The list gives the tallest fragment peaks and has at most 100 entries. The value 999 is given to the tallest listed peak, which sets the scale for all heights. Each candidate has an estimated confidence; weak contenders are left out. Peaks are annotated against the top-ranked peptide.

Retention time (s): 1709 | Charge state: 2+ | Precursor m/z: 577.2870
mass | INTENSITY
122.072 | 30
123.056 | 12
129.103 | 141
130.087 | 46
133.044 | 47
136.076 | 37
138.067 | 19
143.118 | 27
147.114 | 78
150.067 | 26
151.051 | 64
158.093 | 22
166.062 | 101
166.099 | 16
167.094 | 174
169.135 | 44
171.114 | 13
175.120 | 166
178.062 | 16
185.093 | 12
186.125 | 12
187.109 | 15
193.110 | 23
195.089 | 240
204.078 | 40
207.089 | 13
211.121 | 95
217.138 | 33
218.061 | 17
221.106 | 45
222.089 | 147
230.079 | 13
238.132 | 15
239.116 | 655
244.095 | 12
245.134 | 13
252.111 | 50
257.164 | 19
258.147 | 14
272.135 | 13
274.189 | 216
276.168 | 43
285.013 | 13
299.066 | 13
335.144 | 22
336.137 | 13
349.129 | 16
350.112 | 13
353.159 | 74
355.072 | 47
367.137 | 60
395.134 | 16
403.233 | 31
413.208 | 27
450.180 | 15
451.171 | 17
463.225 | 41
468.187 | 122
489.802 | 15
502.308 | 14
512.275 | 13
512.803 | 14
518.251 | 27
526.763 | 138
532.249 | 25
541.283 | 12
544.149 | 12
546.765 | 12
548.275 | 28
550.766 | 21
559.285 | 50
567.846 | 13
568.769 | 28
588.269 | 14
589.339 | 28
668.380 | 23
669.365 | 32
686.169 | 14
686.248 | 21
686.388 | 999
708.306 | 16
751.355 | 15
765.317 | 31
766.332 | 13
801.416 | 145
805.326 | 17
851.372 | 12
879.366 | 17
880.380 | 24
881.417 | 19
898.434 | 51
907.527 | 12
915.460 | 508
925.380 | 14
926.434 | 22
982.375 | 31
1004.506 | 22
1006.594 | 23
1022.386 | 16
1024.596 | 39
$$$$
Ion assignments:
175.12,y1 +R
274.19,y2 +V
403.23,y3 +E
589.34,y5 +SV
686.39,y6 +P
801.42,y7 +D
915.46,y8 +N
526.76,y9(2+) +H
239.12,b2 +TH
353.16,b3 +N
468.19,b4 +D
880.38,b8
158.09,y1-17
257.16,y2-17
668.38,y6-18
669.37,y6-17
898.43,y8-17
518.25,y9-17(2+)
221.11,b2-18
450.18,b4-18
211.12,a2
568.77,parent-17(2+)
185.09,internal PS
187.11,internal SV
230.08,internal ND
252.11,internal HN
367.14,internal HND
413.21,internal PSVE
512.28,internal PSVEV
First choice: THNDPSVEVR - firm, 99%
PTMs: none
Molecular formula: C47H76N16O18
Monoisotopic mass: 1152.5523 Da
Intensity explained: 61%
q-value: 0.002
Cleavage: one end was not made by the enzyme

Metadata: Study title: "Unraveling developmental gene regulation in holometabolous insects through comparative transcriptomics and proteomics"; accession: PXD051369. Species of origin: Bombyx mori. Experimental condition: material: whole animal; time: egg, freshly laid (white); stage: egg. Proteolysis: trypsin. Spectra were acquired by HCD fragmentation; the instrument was Orbitrap Exploris 480.